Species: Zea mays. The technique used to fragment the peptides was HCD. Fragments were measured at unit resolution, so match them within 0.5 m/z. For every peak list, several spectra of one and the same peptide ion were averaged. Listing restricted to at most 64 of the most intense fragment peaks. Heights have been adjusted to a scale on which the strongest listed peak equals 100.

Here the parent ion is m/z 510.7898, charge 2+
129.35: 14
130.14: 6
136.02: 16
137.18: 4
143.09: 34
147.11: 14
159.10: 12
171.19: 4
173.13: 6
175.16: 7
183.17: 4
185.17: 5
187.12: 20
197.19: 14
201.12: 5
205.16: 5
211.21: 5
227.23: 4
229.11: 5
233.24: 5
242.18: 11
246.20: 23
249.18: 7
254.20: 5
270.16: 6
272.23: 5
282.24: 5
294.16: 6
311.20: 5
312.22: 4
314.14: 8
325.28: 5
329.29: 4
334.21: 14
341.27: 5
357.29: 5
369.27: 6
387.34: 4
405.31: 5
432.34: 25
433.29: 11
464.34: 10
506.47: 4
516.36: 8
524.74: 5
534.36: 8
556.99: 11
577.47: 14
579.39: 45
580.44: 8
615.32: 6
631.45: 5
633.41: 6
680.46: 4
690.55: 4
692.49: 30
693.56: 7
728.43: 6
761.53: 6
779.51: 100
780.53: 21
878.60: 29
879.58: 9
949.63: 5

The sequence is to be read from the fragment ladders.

Precursor m/z = 510.7898, charge = 2+, neutral mass = 1019.565 Da.

y ions read from the C-terminal end; the starting point is water plus a proton (19.018):
y1 147.11: +128.09 = K/Q
y2 246.20: +99.09 = V
y? 432.34: +186.14 = a gap, perhaps W, or A + D, or E + G, or S + V
y? 579.39: +147.05 = F
y? 692.49: +113.10 = L/I
y? 779.51: +87.02 = S
y? 878.60: +99.09 = V
y? 949.63: +71.03 = A
Going from the last y ion to the whole peptide (MH+): 70.94 = A

b ions, from the N-terminus, starting at a proton (1.007):
b2 143.09: +142.08 = maybe A + A
b3 242.18: +99.09 = V
b4 329.29: +87.11 = S

That gives AAVSLF[186.14 Da]V(K/Q); these steps do not settle the rest. L = Leu or Ile.

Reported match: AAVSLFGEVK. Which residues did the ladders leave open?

186.14 = GE (calculated 186.064)
Its calculated mass is 1019.565 Da, and the precursor gives 1019.565.

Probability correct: 0.99
Labelled peaks:
143.09,b2
147.11,y1
242.18,b3
246.20,y2
311.20,b4-H2O
329.29,b4
357.29,y3-H2O
432.34,y4
579.39,y5
580.44,y5+i
692.49,y6
693.56,y6+i
761.53,y7-H2O
779.51,y7
780.53,y7+i
878.60,y8
879.58,y8+i
949.63,y9